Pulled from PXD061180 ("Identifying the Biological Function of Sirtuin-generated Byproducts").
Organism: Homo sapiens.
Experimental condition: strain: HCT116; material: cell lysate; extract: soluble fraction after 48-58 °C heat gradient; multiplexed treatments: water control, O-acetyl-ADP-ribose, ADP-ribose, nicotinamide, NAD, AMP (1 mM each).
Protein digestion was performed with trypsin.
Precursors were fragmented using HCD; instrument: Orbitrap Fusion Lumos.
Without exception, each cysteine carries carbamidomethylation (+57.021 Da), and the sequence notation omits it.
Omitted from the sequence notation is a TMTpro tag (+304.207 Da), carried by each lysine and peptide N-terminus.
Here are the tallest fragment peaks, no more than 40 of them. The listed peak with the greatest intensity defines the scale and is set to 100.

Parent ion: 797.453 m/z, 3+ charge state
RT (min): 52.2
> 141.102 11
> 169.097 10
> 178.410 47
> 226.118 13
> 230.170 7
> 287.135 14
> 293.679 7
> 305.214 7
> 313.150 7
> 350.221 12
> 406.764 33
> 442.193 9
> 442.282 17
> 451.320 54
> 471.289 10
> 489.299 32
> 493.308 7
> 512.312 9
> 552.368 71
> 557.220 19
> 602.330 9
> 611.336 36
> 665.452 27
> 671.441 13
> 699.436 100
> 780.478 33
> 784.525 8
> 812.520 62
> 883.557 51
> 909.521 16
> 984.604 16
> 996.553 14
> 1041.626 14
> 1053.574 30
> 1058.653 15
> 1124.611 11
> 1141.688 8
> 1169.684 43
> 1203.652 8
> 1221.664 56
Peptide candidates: {"PSPLLATGQPAGSEDLTK": "99%"}
Modified residues: only the fixed ones; Molecular formula: C93[13C]14H178N22[15N]4O34; Explained intensity: 84%; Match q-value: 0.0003; Source protein: Nuclear receptor corepressor 2 (NCOR2, Q9Y618); Residues: 120-137; Precursor neutral mass: 2389.337 Da
Ions assigned: 699.436 b4, 552.368 y2, 812.520 b5, 1221.664 y9, 451.320 y1, 883.557 b6, 1169.684 b9, 611.336 y9^2, 780.478 y4, 489.299 b2, 1053.574 y7, 665.452 y3, 557.220 int PAGSED, 909.521 y5, 984.604 b7, 287.135 int TGQ, 1041.626 b8, 996.553 y6, 226.118 int QP, 671.441 a4, 1124.611 y8, 141.102 int PA-28, 471.289 b2-18, 169.097 int PA, 442.193 int PAGSE, 602.330 y9-18^2, 784.525 a5, 1203.652 y9-18, 1141.688 a9, 305.214 tag ion, 313.150 int PAGS